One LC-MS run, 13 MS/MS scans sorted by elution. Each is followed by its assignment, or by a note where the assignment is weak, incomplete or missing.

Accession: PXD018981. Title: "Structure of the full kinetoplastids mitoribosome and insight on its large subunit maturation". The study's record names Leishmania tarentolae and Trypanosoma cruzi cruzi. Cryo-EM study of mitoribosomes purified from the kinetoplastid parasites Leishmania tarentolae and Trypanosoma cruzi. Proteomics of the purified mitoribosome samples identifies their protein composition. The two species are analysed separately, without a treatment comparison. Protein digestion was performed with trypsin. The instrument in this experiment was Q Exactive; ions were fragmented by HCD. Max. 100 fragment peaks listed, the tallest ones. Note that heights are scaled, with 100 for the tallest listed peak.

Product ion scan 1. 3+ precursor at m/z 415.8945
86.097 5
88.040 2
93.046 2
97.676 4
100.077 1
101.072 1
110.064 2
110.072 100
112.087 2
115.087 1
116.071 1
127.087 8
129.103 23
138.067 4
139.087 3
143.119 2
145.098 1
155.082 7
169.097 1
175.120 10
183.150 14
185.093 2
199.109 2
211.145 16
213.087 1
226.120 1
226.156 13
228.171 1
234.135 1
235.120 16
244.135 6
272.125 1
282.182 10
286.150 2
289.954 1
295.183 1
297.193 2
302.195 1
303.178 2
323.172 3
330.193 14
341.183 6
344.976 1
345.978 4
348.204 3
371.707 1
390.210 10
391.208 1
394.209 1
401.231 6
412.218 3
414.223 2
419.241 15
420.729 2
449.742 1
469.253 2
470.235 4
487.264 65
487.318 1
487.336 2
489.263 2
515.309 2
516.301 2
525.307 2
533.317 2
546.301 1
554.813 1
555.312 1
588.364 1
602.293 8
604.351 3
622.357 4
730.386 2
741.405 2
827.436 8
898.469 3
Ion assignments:
y1	175.120
y2	303.178
y3	390.210
y4	487.264
y4++	244.135
y5	602.293
y6	730.386
y7	827.436
y7++	414.223
y8	898.469
y8++	449.742
y10++	554.813
b2	235.120
b3	348.204
b4	419.241
y2-NH3	286.150
y4-H2O	469.253
y4-NH3	470.235
y10-NH3++	546.301
b3-H2O	330.193
b4-H2O	401.231
b7-H2O	741.405
AP internal	169.097
PL-CO internal	183.150
PS internal	185.093
PL internal	211.145
DP internal	213.087
PK internal	226.156
PLA internal	282.182
APK internal	297.193
PKD internal	341.183
APKD internal	412.218
PLAPKD internal	622.357
imm L/I	86.097
imm D	88.040
imm Q	101.072
imm H	110.072
imm R-NH3	112.087
y10++ 13C	555.312
Candidate: HPLAPKDPSQR
Confidence: secure, 99%
Other contenders: none
Modified residues: none; Calculated monoisotopic mass: 1244.6626 Da; Explained intensity: 78%; Backbone bonds with an ion: 10 of 10

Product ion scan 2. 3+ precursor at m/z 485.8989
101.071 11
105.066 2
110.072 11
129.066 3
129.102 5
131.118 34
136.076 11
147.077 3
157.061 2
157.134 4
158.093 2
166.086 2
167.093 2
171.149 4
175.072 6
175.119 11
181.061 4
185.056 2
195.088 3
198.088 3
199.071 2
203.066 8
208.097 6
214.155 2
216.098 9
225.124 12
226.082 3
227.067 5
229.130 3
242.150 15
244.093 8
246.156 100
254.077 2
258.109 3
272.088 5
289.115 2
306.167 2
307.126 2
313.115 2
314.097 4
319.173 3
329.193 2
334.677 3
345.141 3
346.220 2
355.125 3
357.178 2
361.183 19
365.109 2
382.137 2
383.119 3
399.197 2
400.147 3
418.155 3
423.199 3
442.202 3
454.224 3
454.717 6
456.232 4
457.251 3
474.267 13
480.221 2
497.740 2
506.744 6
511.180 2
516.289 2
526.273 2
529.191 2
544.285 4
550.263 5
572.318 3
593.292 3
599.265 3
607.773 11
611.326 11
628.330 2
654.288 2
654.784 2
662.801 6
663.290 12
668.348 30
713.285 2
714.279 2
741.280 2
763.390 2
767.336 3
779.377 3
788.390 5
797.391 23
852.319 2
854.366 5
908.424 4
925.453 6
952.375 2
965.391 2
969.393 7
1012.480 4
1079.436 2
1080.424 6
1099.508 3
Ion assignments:
y1	175.119
y2	246.156
y3	361.183
y4	474.267
y5	611.326
y5++	306.167
y6	668.348
y6++	334.677
y7	797.391
y7++	399.197
y8	925.453
y9	1012.480
y9++	506.744
y10	1099.508
y10++	550.263
y11++	607.773
b2	242.150
b3	357.178
y1-NH3	158.093
y2-NH3	229.130
y7-H2O	779.377
y8-NH3	908.424
y8-H2O++	454.224
y8-NH3++	454.717
y9-H2O++	497.740
y11-NH3++	599.265
y12-H2O++	662.801
y12-NH3++	663.290
b2-NH3	225.124
b9-NH3	965.391
a2	214.155
precursor-NH3+++	480.221
SS-CO internal	147.077
SS-H2O internal	157.061
GH-CO internal	167.093
SS internal	175.072
DS-H2O internal	185.056
GH internal	195.088
SQ-H2O internal	198.088
DS internal	203.066
SQ internal	216.098
QD internal	244.093
QE internal	258.109
SQE internal	345.141
QDSS internal	418.155
GHID internal	423.199
imm Q	101.071
imm H	110.072
Candidate: IQDSSQEGHIDAR
Confidence: secure, 99%
Other contenders: none
Modified residues: none; Calculated monoisotopic mass: 1454.6750 Da; Explained intensity: 67%; Backbone bonds with an ion: 11 of 12
Probably co-isolated: RATQSYNNNMGLHHSGR, 4+, precursor 486.48. Ions: y3 319.173, b3 329.193, y4 456.232, b4 457.251, b5 544.285, y5 593.292

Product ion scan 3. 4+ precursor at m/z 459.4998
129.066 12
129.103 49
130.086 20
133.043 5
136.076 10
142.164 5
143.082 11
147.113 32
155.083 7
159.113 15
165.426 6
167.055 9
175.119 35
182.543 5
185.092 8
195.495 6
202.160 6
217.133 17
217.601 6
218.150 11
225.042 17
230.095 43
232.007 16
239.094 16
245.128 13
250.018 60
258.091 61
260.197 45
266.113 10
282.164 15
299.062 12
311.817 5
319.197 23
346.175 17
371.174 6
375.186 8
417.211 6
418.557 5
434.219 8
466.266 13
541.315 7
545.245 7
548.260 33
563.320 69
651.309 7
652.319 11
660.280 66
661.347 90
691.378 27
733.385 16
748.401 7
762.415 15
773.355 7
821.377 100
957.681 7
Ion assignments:
y1	147.113
y2	218.150
y3	319.197
y4	466.266
y5	563.320
y5++	282.164
y7	691.378
y8	762.415
y1-H2O	129.103
y1-NH3	130.086
PFT internal	346.175
APFT internal	417.211
Candidate: RKQQTSTTAAAGAPFTAK
Confidence: probable, 90%
Other contenders: none
Modified residues: none; Calculated monoisotopic mass: 1833.9697 Da; Explained intensity: 26%; Backbone bonds with an ion: 7 of 17

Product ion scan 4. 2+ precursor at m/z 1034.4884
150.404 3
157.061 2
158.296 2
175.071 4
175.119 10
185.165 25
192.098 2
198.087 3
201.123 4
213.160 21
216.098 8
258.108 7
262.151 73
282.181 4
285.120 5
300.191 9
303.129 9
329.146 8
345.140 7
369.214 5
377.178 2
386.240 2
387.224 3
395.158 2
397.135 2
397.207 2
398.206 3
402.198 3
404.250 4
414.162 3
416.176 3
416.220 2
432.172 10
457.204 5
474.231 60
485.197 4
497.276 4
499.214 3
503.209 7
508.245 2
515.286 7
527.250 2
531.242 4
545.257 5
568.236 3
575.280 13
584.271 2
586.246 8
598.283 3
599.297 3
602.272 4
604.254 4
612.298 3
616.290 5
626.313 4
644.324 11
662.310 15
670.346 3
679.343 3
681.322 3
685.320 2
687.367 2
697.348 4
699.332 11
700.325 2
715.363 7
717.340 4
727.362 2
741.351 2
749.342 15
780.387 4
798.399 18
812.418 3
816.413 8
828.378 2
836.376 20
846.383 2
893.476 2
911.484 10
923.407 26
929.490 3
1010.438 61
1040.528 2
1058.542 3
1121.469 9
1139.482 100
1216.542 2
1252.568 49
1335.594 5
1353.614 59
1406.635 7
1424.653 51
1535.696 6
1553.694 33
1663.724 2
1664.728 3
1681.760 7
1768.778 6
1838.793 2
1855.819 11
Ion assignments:
y1	175.119
y2	262.151
y3	377.178
y4	474.231
y5	575.280
y6	662.310
y7	749.342
y8	836.376
y9	923.407
y10	1010.438
y11	1139.482
y12	1252.568
y13	1353.614
y14	1424.653
y15	1553.694
y16	1681.760
y17	1768.778
y18	1855.819
b2	213.160
b3	300.191
b4	387.224
b5	515.286
b6	644.324
b7	715.363
b8	816.413
b9	929.490
b10	1058.542
y4-NH3	457.204
y11-H2O	1121.469
y13-H2O	1335.594
y14-H2O	1406.635
y15-H2O	1535.696
y16-NH3	1664.728
y18-NH3	1838.793
b3-H2O	282.181
b4-H2O	369.214
b5-H2O	497.276
b6-H2O	626.313
b7-H2O	697.348
b8-H2O	798.399
b9-H2O	911.484
b10-H2O	1040.528
a2	185.165
a7	687.367
SS-H2O internal	157.061
SS internal	175.071
SQ-H2O internal	198.087
LS internal	201.123
SQ internal	216.098
QE internal	258.108
SSQ-H2O internal	285.120
SSQ internal	303.129
QEA internal	329.146
SQE internal	345.140
SQEA internal	416.176
SSQE internal	432.172
Candidate: VLSSQEATIESSSSSTPDSR
Confidence: secure, 99%
Other contenders: none
Modified residues: none; Calculated monoisotopic mass: 2066.9604 Da; Explained intensity: 86%; Backbone bonds with an ion: 18 of 19

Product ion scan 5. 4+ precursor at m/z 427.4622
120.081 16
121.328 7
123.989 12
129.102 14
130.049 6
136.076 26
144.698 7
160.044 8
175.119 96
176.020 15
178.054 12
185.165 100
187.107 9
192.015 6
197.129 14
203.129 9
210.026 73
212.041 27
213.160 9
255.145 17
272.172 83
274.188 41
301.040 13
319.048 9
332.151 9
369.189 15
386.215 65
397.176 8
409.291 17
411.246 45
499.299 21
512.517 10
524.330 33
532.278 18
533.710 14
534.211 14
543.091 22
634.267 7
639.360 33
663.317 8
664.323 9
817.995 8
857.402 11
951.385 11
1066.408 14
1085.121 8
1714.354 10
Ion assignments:
y1	175.119
y2	272.172
y3	386.215
y4	499.299
b4	532.278
b5	663.317
y2-NH3	255.145
y3-NH3	369.189
Candidate: TRHHMMIDGEINPR
Confidence: probable, 90%
Other contenders: none
Modified residues: none; Calculated monoisotopic mass: 1705.8141 Da; Explained intensity: 31%; Backbone bonds with an ion: 6 of 13

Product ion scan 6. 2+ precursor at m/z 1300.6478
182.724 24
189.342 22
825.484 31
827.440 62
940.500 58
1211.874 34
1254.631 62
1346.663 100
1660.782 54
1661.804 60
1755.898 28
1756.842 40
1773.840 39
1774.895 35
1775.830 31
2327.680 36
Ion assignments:
y9	827.440
y14	1346.663
y17	1660.782
y18	1775.830
b7	825.484
b8	940.500
b11	1254.631
b16	1773.840
b16-NH3	1756.842
Candidate: GLHTFIRDNAEPTSSFPAPSAATGR
Confidence: uncertain, 60%
Other contenders: none

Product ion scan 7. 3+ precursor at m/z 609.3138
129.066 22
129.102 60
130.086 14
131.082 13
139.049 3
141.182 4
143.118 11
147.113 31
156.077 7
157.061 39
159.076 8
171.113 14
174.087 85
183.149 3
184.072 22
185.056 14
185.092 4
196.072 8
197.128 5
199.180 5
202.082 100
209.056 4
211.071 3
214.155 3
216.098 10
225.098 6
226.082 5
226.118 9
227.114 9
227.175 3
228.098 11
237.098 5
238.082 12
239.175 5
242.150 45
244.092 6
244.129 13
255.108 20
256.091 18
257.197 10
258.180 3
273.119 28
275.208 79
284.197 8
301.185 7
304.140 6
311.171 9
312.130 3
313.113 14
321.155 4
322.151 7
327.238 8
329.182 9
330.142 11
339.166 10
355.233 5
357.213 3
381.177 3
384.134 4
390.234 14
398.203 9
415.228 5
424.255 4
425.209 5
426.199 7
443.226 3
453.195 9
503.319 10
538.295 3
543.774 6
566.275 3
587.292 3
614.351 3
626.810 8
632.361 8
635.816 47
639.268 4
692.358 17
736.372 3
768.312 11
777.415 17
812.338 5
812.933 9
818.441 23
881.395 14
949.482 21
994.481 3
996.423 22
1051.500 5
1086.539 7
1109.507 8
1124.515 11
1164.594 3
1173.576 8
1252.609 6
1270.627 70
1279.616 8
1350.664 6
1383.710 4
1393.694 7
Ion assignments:
y1	147.113
y2	275.208
y3	390.234
y4	503.319
y5	632.361
y6	818.441
y7	949.482
y8	1086.539
y8++	543.774
y9	1173.576
y9++	587.292
y10	1270.627
y10++	635.816
y11	1383.710
y11++	692.358
y13++	777.415
y14++	812.933
b2	202.082
b3	273.119
b4	330.142
b5	443.226
y1-H2O	129.102
y1-NH3	130.086
y2-H2O	257.197
y2-NH3	258.180
y5-H2O	614.351
y10-H2O	1252.609
y10-H2O++	626.810
b2-H2O	184.072
b2-NH3	185.056
b3-H2O	255.108
b3-NH3	256.091
b4-H2O	312.130
b4-NH3	313.113
b5-NH3	426.199
b6-H2O	538.295
a2	174.087
a5	415.228
AG internal	129.066
SA-CO internal	131.082
GL-CO internal	143.118
SA internal	159.076
GL internal	171.113
PS internal	185.092
LL-CO internal	199.180
SAG internal	216.098
SH internal	225.098
LL internal	227.175
AGL internal	242.150
DK internal	244.129
GLL internal	284.197
PSH-H2O internal	304.140
PSH internal	322.151
SAGL internal	329.182
AGLL internal	355.233
IDK internal	357.213
PSHM internal	453.195
PSHMW internal	639.268
PSHMWE internal	768.312
Candidate: NSAGLLPSHMWEIDKK
Confidence: secure, 99%
Other contenders: none
Modified residues: none; Calculated monoisotopic mass: 1824.9193 Da; Explained intensity: 77%; Backbone bonds with an ion: 14 of 15

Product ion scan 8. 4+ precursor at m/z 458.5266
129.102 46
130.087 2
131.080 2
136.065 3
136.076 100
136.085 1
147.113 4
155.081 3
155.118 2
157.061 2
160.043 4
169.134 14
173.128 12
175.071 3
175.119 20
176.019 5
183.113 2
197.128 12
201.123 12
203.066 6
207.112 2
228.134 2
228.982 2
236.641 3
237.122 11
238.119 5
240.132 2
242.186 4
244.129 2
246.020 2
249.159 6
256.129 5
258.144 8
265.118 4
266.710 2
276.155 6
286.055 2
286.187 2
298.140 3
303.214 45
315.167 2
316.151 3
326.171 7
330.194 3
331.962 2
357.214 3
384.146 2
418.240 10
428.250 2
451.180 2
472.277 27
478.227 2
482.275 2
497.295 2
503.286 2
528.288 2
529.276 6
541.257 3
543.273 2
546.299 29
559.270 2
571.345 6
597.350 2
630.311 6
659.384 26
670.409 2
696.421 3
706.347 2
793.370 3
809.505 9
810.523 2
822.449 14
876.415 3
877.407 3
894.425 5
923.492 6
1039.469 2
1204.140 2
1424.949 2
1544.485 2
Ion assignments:
y1	147.113
y2	276.155
y4	472.277
y4++	236.641
y5	571.345
y6	670.409
b5	597.350
b6	696.421
b7	809.505
y1-H2O	129.102
y1-NH3	130.087
y2-H2O	258.144
y3-H2O	357.214
y10-NH3++	503.286
b2-NH3	183.113
Candidate: AKLFHVIPGTPVVPVEK
Confidence: probable, 90%
Other contenders: none
Modified residues: none; Calculated monoisotopic mass: 1830.0767 Da; Explained intensity: 21%; Backbone bonds with an ion: 8 of 16
Probably co-isolated: LSDLKDAYTYLQDKR, 4+, precursor 457.99. Ions: y1 175.119, b2 201.123, y2 303.214, b3 316.151, y3 418.240, y4 546.299, y5 659.384, y6 822.449, y7 923.492

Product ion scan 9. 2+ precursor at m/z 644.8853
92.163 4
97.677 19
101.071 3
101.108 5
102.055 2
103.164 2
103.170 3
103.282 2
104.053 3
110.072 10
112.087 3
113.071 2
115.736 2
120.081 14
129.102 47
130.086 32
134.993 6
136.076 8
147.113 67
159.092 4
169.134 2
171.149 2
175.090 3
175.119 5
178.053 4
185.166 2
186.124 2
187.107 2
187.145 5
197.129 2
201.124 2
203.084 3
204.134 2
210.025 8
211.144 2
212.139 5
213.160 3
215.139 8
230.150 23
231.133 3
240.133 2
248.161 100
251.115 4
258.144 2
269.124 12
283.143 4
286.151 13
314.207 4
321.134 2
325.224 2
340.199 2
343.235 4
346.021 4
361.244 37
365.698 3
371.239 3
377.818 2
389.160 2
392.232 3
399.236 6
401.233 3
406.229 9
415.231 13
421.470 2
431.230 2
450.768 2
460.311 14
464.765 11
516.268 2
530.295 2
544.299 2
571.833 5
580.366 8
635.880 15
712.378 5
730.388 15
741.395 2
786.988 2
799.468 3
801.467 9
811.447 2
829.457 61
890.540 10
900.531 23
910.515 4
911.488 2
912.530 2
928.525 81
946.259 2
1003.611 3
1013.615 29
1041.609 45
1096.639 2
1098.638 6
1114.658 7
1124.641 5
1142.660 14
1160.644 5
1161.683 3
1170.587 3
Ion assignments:
y1	147.113
y2	248.161
y3	361.244
y4	460.311
y8	890.540
y9	1003.611
y10++	580.366
b2	286.151
b3	399.236
b6	730.388
b6++	365.698
b7	829.457
b7++	415.231
b8	928.525
b8++	464.765
b9	1041.609
b10	1142.660
b10++	571.833
y1-H2O	129.102
y1-NH3	130.086
y2-H2O	230.150
y2-NH3	231.133
y3-H2O	343.235
b2-NH3	269.124
b6-H2O	712.378
b7-H2O	811.447
b7-H2O++	406.229
b8-H2O	910.515
b10-H2O	1124.641
a1	102.055
a3	371.239
a7	801.467
a8	900.531
a9	1013.615
a10	1114.658
precursor-H2O++	635.880
VL-CO internal	185.166
SV internal	187.107
LT-CO internal	187.145
LT-H2O internal	197.129
IP internal	211.144
VL internal	213.160
LT internal	215.139
VLT internal	314.207
PFSV internal	431.230
PFSVV internal	530.295
imm K	101.108
imm R-NH3	112.087
imm F	120.081
Candidate: ERIPFSVVLTK
Confidence: secure, 99%
Other contenders: none
Modified residues: none; Calculated monoisotopic mass: 1287.7551 Da; Explained intensity: 82%; Backbone bonds with an ion: 8 of 10

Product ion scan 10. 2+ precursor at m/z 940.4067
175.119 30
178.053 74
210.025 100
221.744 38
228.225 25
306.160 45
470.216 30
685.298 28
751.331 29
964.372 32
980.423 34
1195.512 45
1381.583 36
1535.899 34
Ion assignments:
y1	175.119
y2	306.160
y6	751.331
y8	980.423
y10	1195.512
y11	1381.583
b6	685.298
Candidate: NPTDAWNTTQMAQDMR
Confidence: probable, 90%
Other contenders: none
Modified residues: none; Calculated monoisotopic mass: 1878.7989 Da; Explained intensity: 43%; Backbone bonds with an ion: 6 of 15

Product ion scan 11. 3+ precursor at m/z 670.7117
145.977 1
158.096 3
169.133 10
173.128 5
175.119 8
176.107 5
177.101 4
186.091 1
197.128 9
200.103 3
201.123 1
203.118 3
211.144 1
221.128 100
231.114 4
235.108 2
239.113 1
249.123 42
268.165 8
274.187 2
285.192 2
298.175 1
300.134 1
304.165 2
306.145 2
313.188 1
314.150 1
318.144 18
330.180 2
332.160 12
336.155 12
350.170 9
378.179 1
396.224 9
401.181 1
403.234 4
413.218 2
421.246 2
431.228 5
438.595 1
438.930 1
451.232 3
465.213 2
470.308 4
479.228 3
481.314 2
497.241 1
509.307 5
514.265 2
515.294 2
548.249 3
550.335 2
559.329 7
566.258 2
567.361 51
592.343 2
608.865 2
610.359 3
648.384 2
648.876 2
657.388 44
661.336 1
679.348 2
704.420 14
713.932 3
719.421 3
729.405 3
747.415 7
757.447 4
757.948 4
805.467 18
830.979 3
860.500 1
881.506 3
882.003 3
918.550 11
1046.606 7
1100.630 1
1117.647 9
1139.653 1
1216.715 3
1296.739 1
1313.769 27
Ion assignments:
y1	175.119
y2	274.187
y4	470.308
y5	567.361
y6	704.420
y7	805.467
y7++	403.234
y8	918.550
y9	1046.606
y10	1117.647
y10++	559.329
y11	1216.715
y11++	608.865
y12	1313.769
y12++	657.388
y13++	713.932
y14++	757.447
y15++	830.979
y16++	881.506
b2	249.123
b3	350.170
b4	497.241
y5-NH3	550.335
y9-NH3++	515.294
y10-NH3	1100.630
y12-NH3	1296.739
y12-H2O++	648.384
y12-NH3++	648.876
b2-H2O	231.114
b3-H2O	332.160
b4-H2O	479.228
b5-H2O	566.258
b6-H2O	679.348
a2	221.128
PV-CO internal	169.133
SI-CO internal	173.128
PV internal	197.128
AQ internal	200.103
SI internal	201.123
IP internal	211.144
FS internal	235.108
TH internal	239.113
PVA internal	268.165
SIP internal	298.175
AQL internal	313.188
TFS-H2O internal	318.144
TFS internal	336.155
PVAQ internal	396.224
PVAQL internal	509.307
PVAQLT internal	610.359
y14++ 13C	757.948
y16++ 13C	882.003
Candidate: TFTFSIPVAQLTHPPVVR
Confidence: secure, 99%
Other contenders: none
Modified residues: none; Calculated monoisotopic mass: 2009.1098 Da; Explained intensity: 88%; Backbone bonds with an ion: 15 of 17

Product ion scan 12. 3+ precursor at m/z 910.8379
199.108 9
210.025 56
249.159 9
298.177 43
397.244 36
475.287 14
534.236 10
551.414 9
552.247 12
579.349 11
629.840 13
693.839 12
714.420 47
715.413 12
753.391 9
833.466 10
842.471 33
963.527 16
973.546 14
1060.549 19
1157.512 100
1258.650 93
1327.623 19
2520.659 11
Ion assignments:
y4	475.287
y7	714.420
y9	842.471
y11	1060.549
y13	1258.650
b3	298.177
b4	397.244
PT internal	199.108
Candidate: SPLVPLPPATLAMALPTSMGAPAASQLK
Confidence: probable, 90%
Other contenders: none
Modified residues: none; Calculated monoisotopic mass: 2729.4860 Da; Explained intensity: 48%; Backbone bonds with an ion: 7 of 27

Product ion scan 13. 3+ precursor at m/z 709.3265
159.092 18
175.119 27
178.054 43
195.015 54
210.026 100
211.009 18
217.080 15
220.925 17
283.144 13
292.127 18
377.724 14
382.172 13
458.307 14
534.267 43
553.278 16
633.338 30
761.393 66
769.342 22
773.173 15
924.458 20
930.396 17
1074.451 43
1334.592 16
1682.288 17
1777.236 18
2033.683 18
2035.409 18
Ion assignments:
y4	553.278
y7	930.396
y9	1074.451
b4	534.267
b5	633.338
b6	761.393
b7	924.458
imm W	159.092
Candidate: YRVDVQYQGSDFDGWYK
Confidence: probable, 90%
Other contenders: none
Modified residues: none; Calculated monoisotopic mass: 2124.9541 Da; Explained intensity: 35%; Backbone bonds with an ion: 7 of 16